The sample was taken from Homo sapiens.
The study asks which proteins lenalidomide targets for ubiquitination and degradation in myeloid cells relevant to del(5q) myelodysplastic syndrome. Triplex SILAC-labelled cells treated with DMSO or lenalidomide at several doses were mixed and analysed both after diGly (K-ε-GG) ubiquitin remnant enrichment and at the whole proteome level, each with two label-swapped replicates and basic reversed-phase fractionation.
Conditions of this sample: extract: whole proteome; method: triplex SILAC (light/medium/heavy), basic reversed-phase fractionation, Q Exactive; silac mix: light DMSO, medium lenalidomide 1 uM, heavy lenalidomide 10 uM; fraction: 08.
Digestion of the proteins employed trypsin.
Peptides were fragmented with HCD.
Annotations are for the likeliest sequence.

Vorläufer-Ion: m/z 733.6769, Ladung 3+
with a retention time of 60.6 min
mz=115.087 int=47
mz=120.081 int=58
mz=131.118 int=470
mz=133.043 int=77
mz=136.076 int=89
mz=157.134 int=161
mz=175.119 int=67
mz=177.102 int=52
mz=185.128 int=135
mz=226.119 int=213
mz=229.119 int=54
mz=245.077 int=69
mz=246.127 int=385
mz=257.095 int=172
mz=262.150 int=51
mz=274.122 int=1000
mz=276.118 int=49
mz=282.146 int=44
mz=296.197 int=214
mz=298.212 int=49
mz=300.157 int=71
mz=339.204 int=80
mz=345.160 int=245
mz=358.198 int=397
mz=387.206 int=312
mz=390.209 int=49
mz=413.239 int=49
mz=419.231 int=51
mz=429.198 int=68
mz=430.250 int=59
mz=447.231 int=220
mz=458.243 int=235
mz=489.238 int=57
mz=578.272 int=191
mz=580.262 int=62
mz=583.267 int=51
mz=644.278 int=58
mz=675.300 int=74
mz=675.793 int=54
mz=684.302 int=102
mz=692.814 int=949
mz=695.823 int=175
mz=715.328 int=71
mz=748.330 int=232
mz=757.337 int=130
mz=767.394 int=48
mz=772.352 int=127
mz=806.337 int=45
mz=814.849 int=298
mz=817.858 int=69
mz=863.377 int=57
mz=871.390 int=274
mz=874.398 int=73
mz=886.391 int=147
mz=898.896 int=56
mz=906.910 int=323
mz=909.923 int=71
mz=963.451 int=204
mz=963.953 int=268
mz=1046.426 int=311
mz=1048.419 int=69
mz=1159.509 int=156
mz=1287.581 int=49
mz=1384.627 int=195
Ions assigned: 175.12 (y1) | 262.15 (y2) | 390.21 (y4) | 447.23 (y5) | 578.27 (y6) | 715.33 (y7) | 772.35 (y8) | 886.39 (y9) | 1046.43 (y10) | 1159.51 (y11) | 580.26 (y11 2+) | 1384.63 (y13) | 692.81 (y13 2+) | 757.34 (y14 2+) | 814.85 (y15 2+) | 871.39 (y16 2+) | 906.91 (y17 2+) | 963.45 (y18 2+) | 274.12 (b2) | 387.21 (b3) | 458.24 (b4) | 684.30 (y13-NH3 2+) | 748.33 (y14-H2O 2+) | 806.34 (y15-NH3 2+) | 246.13 (a2) | 430.25 (a4) | 157.13 (internal-LA-CO) | 185.13 (internal-LA) | 226.12 (internal-PQ) | 229.12 (internal-LD) | 245.08 (internal-DE) | 298.21 (internal-LAL) | 300.16 (internal-ALD) | 339.20 (internal-PQL) | 345.16 (internal-C(+57.02)LA) | 413.24 (internal-LALD) | 429.20 (internal-ALDE) | 133.04 (immonium C(cam)) | 963.95 (y18 2+ isotope)
Top candidate: LC(+57.02)LALDEPQLC(+57.02)NGHMGGASR (confidence 0.99)
Calculated mass: 2198.0031 Da | Precursor error: +2.6 ppm | Bond coverage: 16 of 19 | From protein: DENN domain-containing protein 4B (DENND4B, O75064) | Residues: 1238-1257